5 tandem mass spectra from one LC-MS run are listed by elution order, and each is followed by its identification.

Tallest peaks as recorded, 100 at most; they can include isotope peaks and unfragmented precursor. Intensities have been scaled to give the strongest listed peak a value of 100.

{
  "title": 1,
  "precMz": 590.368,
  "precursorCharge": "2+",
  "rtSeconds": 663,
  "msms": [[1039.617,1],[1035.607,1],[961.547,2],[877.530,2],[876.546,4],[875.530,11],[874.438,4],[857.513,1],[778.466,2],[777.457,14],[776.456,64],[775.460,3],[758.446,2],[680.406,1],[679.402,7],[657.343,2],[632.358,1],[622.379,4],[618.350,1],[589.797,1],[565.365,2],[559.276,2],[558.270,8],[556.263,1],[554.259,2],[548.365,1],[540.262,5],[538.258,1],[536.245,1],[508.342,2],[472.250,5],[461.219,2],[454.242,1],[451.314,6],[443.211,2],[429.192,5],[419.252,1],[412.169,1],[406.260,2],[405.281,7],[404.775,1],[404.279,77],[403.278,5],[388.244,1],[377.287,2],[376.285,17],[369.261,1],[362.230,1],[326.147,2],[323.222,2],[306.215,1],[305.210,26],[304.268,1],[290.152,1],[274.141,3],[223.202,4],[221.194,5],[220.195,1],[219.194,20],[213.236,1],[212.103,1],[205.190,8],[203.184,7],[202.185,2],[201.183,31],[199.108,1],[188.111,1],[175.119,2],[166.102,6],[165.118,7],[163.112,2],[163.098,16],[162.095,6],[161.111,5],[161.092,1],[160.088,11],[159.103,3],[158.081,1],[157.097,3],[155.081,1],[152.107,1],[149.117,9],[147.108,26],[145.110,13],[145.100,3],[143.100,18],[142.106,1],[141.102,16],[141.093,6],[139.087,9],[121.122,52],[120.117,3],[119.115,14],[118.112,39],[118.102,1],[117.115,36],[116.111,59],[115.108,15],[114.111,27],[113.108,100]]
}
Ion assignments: [(451.314, "y1"), (508.342, "y2"), (565.365, "y3"), (622.379, "y4"), (679.402, "y5"), (776.456, "y6"), (404.279, "b1"), (376.285, "a1"), (212.103, "internal PGG"), (326.147, "internal PGGGG"), (305.210, "intact tag"), (113.108, "tag reporter"), (114.111, "tag reporter"), (115.108, "tag reporter"), (116.111, "tag reporter"), (117.115, "tag reporter"), (118.102, "tag reporter"), (118.112, "tag reporter"), (119.115, "tag reporter"), (120.117, "tag reporter"), (121.122, "tag reporter"), (306.215, "intact tag 13C"), (377.287, "a1 13C"), (405.281, "b1 13C"), (680.406, "y5 13C"), (777.457, "y6 13C"), (778.466, "y6 13C2")]
Plausible peptides: {"[+304.2054]-VPGGGGK[+304.2054]": "confident"}

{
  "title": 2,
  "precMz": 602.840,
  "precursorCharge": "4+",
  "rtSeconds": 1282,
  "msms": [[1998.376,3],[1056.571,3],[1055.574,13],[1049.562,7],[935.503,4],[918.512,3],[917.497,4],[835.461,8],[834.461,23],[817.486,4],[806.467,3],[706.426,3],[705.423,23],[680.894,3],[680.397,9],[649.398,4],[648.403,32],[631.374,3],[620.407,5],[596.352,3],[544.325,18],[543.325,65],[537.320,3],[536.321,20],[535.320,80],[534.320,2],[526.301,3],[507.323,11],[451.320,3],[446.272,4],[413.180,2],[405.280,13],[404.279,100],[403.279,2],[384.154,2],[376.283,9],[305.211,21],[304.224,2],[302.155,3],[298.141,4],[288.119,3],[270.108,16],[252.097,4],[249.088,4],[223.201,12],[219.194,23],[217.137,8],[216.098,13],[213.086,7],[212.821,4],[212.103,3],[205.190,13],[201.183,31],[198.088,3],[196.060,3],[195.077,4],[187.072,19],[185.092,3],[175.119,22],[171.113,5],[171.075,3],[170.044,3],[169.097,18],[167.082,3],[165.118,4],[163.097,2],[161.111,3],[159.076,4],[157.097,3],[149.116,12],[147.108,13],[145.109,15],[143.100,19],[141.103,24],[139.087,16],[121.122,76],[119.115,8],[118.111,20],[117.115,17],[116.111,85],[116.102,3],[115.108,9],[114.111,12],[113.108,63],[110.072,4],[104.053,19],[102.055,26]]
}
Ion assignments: [(175.119, "y1"), (446.272, "y4"), (543.325, "y5"), (596.352, "y8(2+)"), (680.397, "y10(2+)"), (404.279, "b1"), (535.320, "b2"), (648.403, "b3"), (705.423, "b4"), (834.461, "b5"), (935.503, "b6"), (1049.562, "b7"), (526.301, "y5-NH3"), (917.497, "b6-H2O"), (376.283, "a1"), (507.323, "a2"), (620.407, "a3"), (806.467, "a5"), (141.103, "internal PA-CO"), (159.076, "internal GT"), (169.097, "internal PA"), (171.113, "internal LG"), (187.072, "internal GE"), (198.088, "internal TN-H2O"), (212.103, "internal NP"), (216.098, "internal TN"), (270.108, "internal GET-H2O"), (288.119, "internal GET"), (298.141, "internal PAE"), (302.155, "internal MLG"), (102.055, "imm(E)"), (104.053, "imm(M)"), (305.211, "intact tag"), (113.108, "tag reporter"), (114.111, "tag reporter"), (115.108, "tag reporter"), (116.102, "tag reporter"), (116.111, "tag reporter"), (117.115, "tag reporter"), (118.111, "tag reporter"), (119.115, "tag reporter"), (121.122, "tag reporter"), (405.280, "b1 13C"), (536.321, "b2 13C"), (537.320, "b2 13C2"), (544.325, "y5 13C"), (680.894, "y10(2+) 13C"), (706.426, "b4 13C"), (835.461, "b5 13C")]
Plausible peptides: {"[+304.2054]-VMLGETNPAESK[+304.2054]PGTIR": "confident"}

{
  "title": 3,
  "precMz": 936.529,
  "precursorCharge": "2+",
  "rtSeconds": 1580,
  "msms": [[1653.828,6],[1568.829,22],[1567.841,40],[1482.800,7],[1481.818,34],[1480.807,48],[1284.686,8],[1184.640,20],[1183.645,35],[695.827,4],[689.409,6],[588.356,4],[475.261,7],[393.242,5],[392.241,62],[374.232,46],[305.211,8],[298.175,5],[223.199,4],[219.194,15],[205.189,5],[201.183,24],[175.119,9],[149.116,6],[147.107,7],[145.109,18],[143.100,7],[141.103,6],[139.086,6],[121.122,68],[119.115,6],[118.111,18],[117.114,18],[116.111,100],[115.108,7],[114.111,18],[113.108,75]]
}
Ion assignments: [(175.119, "y1"), (475.261, "y4"), (1183.645, "y11"), (1284.686, "y12"), (1480.807, "y14"), (392.241, "b1"), (588.356, "b3"), (689.409, "b4"), (298.175, "internal PVT"), (305.211, "intact tag"), (113.108, "tag reporter"), (114.111, "tag reporter"), (115.108, "tag reporter"), (116.111, "tag reporter"), (117.114, "tag reporter"), (118.111, "tag reporter"), (119.115, "tag reporter"), (121.122, "tag reporter"), (393.242, "b1 13C"), (1184.640, "y11 13C"), (1481.818, "y14 13C")]
Plausible peptides: {"[+304.2054]-SPVTPGAQLLEQTAR": "probable"}

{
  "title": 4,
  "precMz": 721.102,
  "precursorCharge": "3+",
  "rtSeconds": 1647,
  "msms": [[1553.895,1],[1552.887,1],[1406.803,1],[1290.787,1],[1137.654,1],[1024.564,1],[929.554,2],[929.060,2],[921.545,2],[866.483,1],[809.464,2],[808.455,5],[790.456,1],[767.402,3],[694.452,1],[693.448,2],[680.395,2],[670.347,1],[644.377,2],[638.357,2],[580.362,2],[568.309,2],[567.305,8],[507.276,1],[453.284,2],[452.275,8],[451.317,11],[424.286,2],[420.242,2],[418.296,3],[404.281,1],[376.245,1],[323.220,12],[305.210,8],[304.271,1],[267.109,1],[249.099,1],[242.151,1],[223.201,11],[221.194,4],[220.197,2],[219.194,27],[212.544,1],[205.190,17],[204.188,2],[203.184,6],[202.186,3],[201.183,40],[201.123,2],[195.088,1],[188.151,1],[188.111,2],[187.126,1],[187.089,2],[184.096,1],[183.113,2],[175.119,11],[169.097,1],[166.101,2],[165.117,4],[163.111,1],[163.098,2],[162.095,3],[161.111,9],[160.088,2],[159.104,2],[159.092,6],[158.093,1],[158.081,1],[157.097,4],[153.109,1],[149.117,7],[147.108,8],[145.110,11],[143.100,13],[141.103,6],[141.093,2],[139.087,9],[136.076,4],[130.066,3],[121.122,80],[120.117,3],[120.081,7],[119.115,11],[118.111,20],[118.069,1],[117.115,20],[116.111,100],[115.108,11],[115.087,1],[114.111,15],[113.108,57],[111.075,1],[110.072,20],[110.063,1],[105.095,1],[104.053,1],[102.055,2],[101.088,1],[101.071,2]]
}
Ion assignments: [(451.317, "y1"), (580.362, "y2"), (693.448, "y3"), (452.275, "b1"), (567.305, "b2"), (680.395, "b3"), (808.455, "b4"), (921.545, "b5"), (790.456, "y4-H2O"), (424.286, "a1"), (101.071, "imm(Q)"), (102.055, "imm(E)"), (113.108, "tag reporter"), (114.111, "tag reporter"), (115.108, "tag reporter"), (116.111, "tag reporter"), (117.115, "tag reporter"), (118.111, "tag reporter"), (119.115, "tag reporter"), (120.117, "tag reporter"), (121.122, "tag reporter"), (568.309, "b2 13C"), (694.452, "y3 13C"), (809.464, "b4 13C")]
Plausible peptides: {"[+304.2054]-FDLQLK[+304.2054]DLEK[+304.2054]": "probable"}

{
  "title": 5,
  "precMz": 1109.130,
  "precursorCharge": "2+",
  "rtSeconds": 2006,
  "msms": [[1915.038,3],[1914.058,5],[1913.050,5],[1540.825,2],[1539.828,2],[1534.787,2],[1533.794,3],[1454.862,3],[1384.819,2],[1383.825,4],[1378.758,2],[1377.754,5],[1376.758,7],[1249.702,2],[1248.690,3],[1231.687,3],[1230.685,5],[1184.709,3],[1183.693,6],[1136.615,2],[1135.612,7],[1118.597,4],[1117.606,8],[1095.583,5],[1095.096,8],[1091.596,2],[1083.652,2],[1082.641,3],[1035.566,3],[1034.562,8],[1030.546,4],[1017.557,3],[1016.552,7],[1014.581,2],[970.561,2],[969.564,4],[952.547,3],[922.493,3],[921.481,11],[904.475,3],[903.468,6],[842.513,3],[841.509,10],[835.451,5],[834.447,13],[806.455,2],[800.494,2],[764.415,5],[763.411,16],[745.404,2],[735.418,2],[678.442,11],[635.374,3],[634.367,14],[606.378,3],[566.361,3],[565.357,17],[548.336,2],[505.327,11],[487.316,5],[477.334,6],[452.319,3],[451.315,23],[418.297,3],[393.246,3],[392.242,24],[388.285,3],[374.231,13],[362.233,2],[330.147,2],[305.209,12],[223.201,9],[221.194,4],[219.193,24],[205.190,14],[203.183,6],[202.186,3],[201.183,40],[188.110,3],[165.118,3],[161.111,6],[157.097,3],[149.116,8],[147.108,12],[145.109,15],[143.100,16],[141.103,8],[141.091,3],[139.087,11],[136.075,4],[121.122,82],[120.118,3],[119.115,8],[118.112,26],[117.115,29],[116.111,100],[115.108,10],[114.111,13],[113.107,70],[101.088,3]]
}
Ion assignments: [(451.315, "y1"), (565.357, "y2"), (678.442, "y3"), (841.509, "y4"), (969.564, "y5"), (1082.641, "y6"), (1183.693, "y7"), (1383.825, "y9"), (1454.862, "y10"), (392.242, "b1"), (505.327, "b2"), (634.367, "b3"), (763.411, "b4"), (834.447, "b5"), (921.481, "b6"), (1034.562, "b7"), (1135.612, "b8"), (1248.690, "b9"), (1376.758, "b10"), (1539.828, "b11"), (548.336, "y2-NH3"), (952.547, "y5-NH3"), (487.316, "b2-H2O"), (745.404, "b4-H2O"), (903.468, "b6-H2O"), (1016.552, "b7-H2O"), (1117.606, "b8-H2O"), (1230.685, "b9-H2O"), (477.334, "a2"), (606.378, "a3"), (735.418, "a4"), (806.455, "a5"), (136.075, "imm(Y)"), (305.209, "intact tag"), (113.107, "tag reporter"), (114.111, "tag reporter"), (115.108, "tag reporter"), (116.111, "tag reporter"), (117.115, "tag reporter"), (118.112, "tag reporter"), (119.115, "tag reporter"), (120.118, "tag reporter"), (121.122, "tag reporter"), (393.246, "b1 13C"), (452.319, "y1 13C"), (566.361, "y2 13C"), (635.374, "b3 13C"), (764.415, "b4 13C"), (835.451, "b5 13C"), (842.513, "y4 13C"), (904.475, "b6-H2O 13C"), (970.561, "y5 13C"), (1017.557, "b7-H2O 13C"), (1035.566, "b7 13C"), (1083.652, "y6 13C"), (1136.615, "b8 13C"), (1231.687, "b9-H2O 13C"), (1249.702, "b9 13C"), (1377.754, "b10 13C"), (1378.758, "b10 13C2"), (1384.819, "y9 13C"), (1540.825, "b11 13C")]
Plausible peptides: {"[+304.2054]-SIEEASLTLQYLNK[+304.2054]": "confident"}

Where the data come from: Sample species: Acanthochromis polyacanthus. Sample details: material: whole brain; time: juvenile, 5 weeks old; extract: protein, tryptic peptides, SCX fractionated; mixed channels: control and elevated CO2 (short-term, long-term, inter-generational) for sensitive and tolerant parental phenotypes. Digestion enzyme: trypsin. Measured on Q Exactive HF.